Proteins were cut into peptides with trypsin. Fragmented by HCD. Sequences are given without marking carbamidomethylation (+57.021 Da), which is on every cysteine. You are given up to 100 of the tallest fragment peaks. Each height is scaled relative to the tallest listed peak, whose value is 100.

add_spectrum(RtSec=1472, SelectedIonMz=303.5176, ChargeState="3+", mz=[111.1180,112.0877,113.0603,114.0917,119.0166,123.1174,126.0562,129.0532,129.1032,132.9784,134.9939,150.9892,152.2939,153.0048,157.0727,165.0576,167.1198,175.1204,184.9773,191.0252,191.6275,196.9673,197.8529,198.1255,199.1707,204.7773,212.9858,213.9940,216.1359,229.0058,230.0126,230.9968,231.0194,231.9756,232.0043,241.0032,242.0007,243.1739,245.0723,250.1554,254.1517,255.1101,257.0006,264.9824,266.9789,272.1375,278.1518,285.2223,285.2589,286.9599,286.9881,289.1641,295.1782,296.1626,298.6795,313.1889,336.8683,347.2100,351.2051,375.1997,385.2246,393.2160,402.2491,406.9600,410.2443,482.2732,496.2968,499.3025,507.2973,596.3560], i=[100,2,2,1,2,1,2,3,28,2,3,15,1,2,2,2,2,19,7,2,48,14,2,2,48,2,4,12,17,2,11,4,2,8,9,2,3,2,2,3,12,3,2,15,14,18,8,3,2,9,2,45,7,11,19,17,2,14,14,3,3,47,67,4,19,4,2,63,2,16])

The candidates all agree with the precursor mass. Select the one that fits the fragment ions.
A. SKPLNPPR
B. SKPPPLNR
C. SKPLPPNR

Choose B, SKPPPLNR.

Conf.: secure
Identified fragments:
* 112.09 = immonium R-NH3
* 175.12 = y1
* 198.13 = b2-H2O
* 216.14 = b2
* 250.16 = y4 2+
* 254.15 = b5 2+
* 272.14 = y2-NH3
* 289.16 = y2
* 295.18 = b3-H2O
* 296.16 = b3-NH3
* 298.68 = y5 2+
* 313.19 = b3
* 347.21 = y6 2+
* 385.22 = y3-NH3
* 393.22 = b4-NH3
* 402.25 = y3
* 410.24 = b4
* 482.27 = y4-NH3
* 499.30 = y4
* 507.30 = b5
* 596.36 = y5